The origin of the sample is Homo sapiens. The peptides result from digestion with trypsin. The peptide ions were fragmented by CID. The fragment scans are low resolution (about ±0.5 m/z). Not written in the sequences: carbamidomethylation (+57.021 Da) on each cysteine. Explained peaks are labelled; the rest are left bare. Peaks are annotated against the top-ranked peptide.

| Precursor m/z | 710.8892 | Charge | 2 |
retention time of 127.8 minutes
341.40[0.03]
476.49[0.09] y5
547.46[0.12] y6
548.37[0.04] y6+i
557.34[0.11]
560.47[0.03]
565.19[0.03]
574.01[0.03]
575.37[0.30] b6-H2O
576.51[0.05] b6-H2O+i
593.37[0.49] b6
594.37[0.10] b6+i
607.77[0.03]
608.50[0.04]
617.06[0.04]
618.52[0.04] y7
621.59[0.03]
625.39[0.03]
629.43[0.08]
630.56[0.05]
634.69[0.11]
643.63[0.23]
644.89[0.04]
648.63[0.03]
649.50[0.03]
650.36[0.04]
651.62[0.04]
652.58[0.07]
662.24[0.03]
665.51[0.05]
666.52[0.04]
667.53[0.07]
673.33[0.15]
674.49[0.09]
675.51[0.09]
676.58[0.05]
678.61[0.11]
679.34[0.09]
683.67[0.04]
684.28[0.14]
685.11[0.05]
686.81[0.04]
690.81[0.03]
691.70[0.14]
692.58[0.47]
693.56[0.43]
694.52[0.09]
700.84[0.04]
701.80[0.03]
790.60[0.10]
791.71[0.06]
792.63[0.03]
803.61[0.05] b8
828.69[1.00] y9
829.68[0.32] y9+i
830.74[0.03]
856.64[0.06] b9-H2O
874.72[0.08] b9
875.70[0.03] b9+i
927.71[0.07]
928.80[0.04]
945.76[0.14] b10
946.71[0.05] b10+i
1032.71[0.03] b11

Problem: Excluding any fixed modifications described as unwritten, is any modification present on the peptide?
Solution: None.

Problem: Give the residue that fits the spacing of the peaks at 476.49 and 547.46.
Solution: Observed 70.97, residue mass 71.04, matched to alanine (A).

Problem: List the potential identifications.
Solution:
- ATFSSVPLAASISAV (confident)

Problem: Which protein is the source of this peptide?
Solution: Basement membrane-specific heparan sulfate proteoglycan core protein (HSPG2, P98160), residues 1495 to 1509.

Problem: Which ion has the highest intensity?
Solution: It is y9 at m/z 828.69: the last 9 residues (PLAASISAV), charge 1+.

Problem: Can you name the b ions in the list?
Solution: b6, b8, b9, b10 and b11.